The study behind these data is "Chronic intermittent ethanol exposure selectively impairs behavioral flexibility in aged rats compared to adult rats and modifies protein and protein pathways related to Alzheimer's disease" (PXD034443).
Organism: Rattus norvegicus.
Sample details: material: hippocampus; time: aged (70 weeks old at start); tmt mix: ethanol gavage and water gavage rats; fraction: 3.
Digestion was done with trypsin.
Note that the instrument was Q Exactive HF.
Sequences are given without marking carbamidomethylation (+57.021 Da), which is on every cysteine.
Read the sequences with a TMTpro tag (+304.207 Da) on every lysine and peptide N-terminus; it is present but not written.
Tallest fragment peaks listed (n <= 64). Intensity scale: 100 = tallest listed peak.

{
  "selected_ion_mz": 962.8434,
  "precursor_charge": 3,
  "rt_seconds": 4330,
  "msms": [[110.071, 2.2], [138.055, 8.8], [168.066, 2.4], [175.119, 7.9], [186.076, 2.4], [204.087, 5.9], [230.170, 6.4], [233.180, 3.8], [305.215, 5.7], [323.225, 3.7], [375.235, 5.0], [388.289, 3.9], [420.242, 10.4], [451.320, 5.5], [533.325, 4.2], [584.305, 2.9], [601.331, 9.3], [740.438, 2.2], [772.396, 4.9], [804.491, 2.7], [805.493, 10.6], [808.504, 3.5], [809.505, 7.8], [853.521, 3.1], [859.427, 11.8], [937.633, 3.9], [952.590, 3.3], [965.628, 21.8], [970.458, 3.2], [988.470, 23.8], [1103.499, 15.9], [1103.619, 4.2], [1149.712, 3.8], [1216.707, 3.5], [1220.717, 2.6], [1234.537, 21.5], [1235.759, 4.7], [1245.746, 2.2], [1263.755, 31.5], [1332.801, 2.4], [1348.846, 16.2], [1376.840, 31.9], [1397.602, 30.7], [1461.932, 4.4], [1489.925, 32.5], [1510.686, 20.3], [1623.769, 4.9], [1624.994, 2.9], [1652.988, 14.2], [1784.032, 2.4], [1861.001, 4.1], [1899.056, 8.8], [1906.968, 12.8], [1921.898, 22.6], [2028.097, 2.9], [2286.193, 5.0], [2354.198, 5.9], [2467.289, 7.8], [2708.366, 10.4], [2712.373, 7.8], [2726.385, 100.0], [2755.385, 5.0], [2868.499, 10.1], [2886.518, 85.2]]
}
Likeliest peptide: DLKPSNILYMDESGNPESIR
Reliability: almost certain, 99%
Formula: C113[13C]14H206N28[15N]4O41S | Calculated monoisotopic mass: 2885.5090 Da | Cleavages seen: 15 of 19 | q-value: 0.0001 | Protein: Ribosomal protein S6 kinase (Rps6ka2, A0A8I6AWJ2) | Position in protein: 561-580 | Protein's organism: Rattus norvegicus | Order not shown by the fragments: P4-S5, G14-N15, P16-E17, S18-I19
What each peak is: prec (2886.518) | b8 (1489.925) | b7 (1376.840) | b6 (1263.755) | y12 (1397.602) | y9 (988.470) | y17 (1921.898) | b3 (965.628) | y11 (1234.537) | y13 (1510.686) | a7 (1348.846) | y10 (1103.499) | b9 (1652.988) | y8 (859.427) | b1 (420.242) | y5 (601.331) | b11 (1899.056) | y1 (175.119) | y19 (2467.289) | y18 (2354.198) | cleaved tag (305.215) | y3 (375.235) | b15 (2286.193) | y7 (772.396) | y14 (1623.769) | a6 (1235.759) | a8 (1461.932) | b2 (533.325) | a3 (937.633) | b5 (1149.712) | y9-H2O (970.458) | b12 (2028.097) | a9 (1624.994) | y5-NH3 (584.305) | b10 (1784.032) | b6-H2O (1245.746)